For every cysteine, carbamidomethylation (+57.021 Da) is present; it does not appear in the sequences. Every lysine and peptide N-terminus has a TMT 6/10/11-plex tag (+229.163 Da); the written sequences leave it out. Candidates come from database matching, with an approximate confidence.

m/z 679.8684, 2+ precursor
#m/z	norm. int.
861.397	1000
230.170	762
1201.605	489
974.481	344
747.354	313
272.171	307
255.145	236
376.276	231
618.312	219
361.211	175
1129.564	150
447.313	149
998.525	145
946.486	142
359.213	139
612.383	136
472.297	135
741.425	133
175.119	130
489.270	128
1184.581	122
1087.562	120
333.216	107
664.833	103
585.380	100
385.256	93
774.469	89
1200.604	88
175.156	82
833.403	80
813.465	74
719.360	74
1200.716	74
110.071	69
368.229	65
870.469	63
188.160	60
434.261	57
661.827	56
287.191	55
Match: MQEENIIPR
Posterior probability: 0.99
Mods: only the fixed ones
Calculated mass: 1357.7227 Da
Precursor error: -0.3 ppm
Bond coverage: 8 of 8
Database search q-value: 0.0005
Protein: Leucine-rich PPR motif-containing protein, mitochondrial (Lrpprc, Q6PB66)
Organism: Mus musculus
Neutral mass: 1357.722 Da
Annotation: y1 (175.119) | tag ion (230.170) | y2-NH3 (255.145) | y2 (272.171) | a1 (333.216) | b1 (361.211) | y3-NH3 (368.229) | y3 (385.256) | b2 (489.270) | y5 (612.383) | b3 (618.312) | a4 (719.360) | y6 (741.425) | b4 (747.354) | a5 (833.403) | b5 (861.397) | y7 (870.469) | a6 (946.486) | b6 (974.481) | y8 (998.525) | b7 (1087.562)

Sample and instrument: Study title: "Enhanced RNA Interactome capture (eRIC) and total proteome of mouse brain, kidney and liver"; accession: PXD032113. Species of origin: Mus musculus. The sample: strain: C57BL/6J; genotype: wild type. Peptides were generated by digestion with trypsin. Instrument of acquisition: Orbitrap Fusion Lumos.